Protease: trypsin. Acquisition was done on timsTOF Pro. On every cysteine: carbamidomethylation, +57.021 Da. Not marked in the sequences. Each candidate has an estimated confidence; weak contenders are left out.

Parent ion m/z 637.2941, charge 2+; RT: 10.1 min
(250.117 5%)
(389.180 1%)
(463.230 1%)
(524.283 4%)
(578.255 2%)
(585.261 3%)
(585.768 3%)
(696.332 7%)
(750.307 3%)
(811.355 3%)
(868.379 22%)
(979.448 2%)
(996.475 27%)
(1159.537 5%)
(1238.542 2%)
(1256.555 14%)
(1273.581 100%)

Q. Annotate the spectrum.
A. 524.283 y4, 696.332 y6 +GD, 811.355 y7 +D, 868.379 y8 +G, 996.475 y9 +K, 1159.537 y10 +Y, 463.230 b4, 578.255 b5 +D, 750.307 b7 +GD, 979.448 y9-NH3, 389.180 b3-NH3, 250.117 a2, 1273.581 prec

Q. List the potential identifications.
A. NYKGDGDSVYR
How sure: 99%